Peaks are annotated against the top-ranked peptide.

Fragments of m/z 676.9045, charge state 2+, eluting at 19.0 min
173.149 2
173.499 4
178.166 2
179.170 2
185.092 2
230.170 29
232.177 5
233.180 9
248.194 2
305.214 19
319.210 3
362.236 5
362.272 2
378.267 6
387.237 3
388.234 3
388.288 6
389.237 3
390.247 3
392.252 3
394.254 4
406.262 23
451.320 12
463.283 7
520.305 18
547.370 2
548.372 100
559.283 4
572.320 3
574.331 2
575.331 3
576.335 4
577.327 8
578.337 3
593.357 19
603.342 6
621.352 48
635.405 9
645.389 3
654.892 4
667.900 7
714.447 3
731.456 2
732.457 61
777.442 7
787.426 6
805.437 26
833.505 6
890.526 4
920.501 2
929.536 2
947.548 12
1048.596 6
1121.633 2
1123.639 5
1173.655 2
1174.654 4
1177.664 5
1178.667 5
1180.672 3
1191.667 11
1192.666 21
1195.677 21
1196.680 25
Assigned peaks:
- 185.09: int. PS
- 305.21: whole tag
- 378.27: a1
- 406.26: b1
- 451.32: y1
- 463.28: b2
- 520.31: b3
- 548.37: y2
- 593.36: a4
- 603.34: b4-H2O
- 621.35: b4
- 635.41: y3
- 667.90: prec-H2O^2+
- 714.45: y4-H2O
- 732.46: y4
- 777.44: a6
- 787.43: b6-H2O
- 805.44: b6
- 833.51: y5
- 890.53: y6
- 929.54: y7-H2O
- 947.55: y7
Peptide: (tmtpro)-TGGTPSPK(tmtpro), probability 0.99
Formula: C47[13C]14H103N11[15N]4O18
Error: -0.9 ppm
Share of listed intensity explained: 63%
Backbone bonds with an ion: 7 of 7
Source protein: Protein bassoon (Bsn, O88778)
Protein positions: 429-436
Precursor neutral mass: 1351.794 Da

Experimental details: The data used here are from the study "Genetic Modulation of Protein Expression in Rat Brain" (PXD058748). The sample material stems from Rattus norvegicus. Enzyme: trypsin. Recorded with HCD fragmentation (instrument: Orbitrap Fusion).